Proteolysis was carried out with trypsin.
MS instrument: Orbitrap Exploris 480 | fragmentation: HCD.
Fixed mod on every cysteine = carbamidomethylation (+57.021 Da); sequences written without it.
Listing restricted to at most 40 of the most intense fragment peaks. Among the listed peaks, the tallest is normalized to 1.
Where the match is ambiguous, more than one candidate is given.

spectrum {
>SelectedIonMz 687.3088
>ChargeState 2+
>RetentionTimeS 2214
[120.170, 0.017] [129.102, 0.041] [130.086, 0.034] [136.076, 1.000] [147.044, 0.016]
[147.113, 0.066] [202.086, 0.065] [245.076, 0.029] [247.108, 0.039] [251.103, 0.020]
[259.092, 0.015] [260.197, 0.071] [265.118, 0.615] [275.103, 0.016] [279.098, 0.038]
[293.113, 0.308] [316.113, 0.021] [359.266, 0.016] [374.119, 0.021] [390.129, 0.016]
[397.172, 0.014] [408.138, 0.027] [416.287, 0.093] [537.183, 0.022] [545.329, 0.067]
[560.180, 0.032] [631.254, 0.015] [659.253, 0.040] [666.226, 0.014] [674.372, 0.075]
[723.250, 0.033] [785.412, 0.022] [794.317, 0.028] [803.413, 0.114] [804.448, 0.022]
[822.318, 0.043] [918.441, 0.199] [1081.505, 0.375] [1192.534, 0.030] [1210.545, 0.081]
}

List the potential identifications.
{"YEYDEEEGVIK": 0.99}

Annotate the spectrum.
129.102 is y1-18; 130.086 is y1-17; 136.076 is imm Y; 147.113 is y1; 245.076 is int. DE; 251.103 is int. YD-28; 259.092 is int. EE; 260.197 is y2; 265.118 is a2; 275.103 is b2-18; 279.098 is int. YD; 293.113 is b2; 316.113 is int. EEG; 359.266 is y3; 374.119 is int. DEE; 390.129 is int. EYD-18; 408.138 is int. EYD; 416.287 is y4; 537.183 is int. EYDE; 545.329 is y5; 674.372 is y6; 803.413 is y7; 918.441 is y8; 1081.505 is y9; 1192.534 is y10-18; 1210.545 is y10

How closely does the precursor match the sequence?
The theoretical value, m/z 687.3090, yields a relative error of -0.3 ppm.